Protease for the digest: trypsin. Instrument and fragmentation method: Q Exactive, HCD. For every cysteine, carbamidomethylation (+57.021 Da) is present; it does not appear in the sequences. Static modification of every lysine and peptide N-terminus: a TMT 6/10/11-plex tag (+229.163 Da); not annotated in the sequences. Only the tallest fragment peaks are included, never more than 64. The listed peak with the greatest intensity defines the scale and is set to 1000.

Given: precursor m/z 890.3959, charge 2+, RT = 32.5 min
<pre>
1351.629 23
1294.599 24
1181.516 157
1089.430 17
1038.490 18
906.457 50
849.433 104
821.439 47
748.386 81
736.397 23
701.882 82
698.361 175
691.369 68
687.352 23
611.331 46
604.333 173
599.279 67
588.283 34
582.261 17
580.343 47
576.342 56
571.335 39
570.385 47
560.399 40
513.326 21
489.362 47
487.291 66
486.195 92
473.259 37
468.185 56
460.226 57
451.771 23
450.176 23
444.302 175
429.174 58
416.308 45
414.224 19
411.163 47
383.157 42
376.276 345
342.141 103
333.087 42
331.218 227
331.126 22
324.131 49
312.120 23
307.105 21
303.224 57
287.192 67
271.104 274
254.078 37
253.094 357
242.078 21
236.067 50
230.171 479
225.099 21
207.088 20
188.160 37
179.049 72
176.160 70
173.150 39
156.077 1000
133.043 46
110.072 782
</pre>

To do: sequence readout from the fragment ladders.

Precursor neutral mass is 1778.777 Da (m/z 890.3959, charge state 2+).

y ions read from the C-terminal end; the starting point is water plus a proton (19.018):
y1 156.077: +137.059 = H
y2 271.104: +115.027 = D
y3 342.141: +71.037 = A
y4 429.174: +87.033 = S
y5 486.195: +57.021 = G
y6 599.279: +113.084 = L/I
y(n) 1089.430: +490.151 = an unresolved gap
Interval from the last y ion to the full peptide (MH+): 690.35 = an unresolved gap

Reading the b ions from the N-terminus, with a proton (1.007) as the start:
b1 331.218: +330.211 = T with the terminal +229.16
b2 444.302: +113.084 = L/I
b3 604.333: +160.031 = C(+57.02)
b4 691.369: +87.036 = S
b5 748.386: +57.017 = G
b6 849.433: +101.047 = T
b7 906.457: +57.024 = G
b9 1181.516: +275.059 = maybe C(+57.02) + D; order not shown
b10 1294.599: +113.083 = L/I
b11 1351.629: +57.030 = G

Together the steps give TLCSGTG<gap 275.059>LGSADH, with each open stretch written as its mass. Mass does not tell L from I, so L stands for either.

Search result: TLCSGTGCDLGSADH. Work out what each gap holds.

The gap of 275.059 is C(+57.02)D, calculated 275.058.
The whole peptide comes to 1778.777 Da, against 1778.777 measured.

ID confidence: 99%
Assigned peaks: 110.072 -> imm. H | 133.043 -> imm. C(cam) | 156.077 -> y1 | 230.171 -> whole tag | 253.094 -> y2-18 | 271.104 -> y2 | 303.224 -> a1 | 324.131 -> y3-18 | 331.126 -> internal GSAD | 331.218 -> b1 | 333.087 -> internal GCD | 342.141 -> y3 | 411.163 -> y4-18 | 416.308 -> a2 | 429.174 -> y4 | 444.302 -> b2 | 468.185 -> y5-18 | 486.195 -> y5 | 576.342 -> a3 | 599.279 -> y6 | 604.333 -> b3 | 691.369 -> b4 | 748.386 -> b5 | 821.439 -> a6 | 849.433 -> b6 | 906.457 -> b7 | 1089.430 -> y11 | 1181.516 -> b9 | 1294.599 -> b10 | 1351.629 -> b11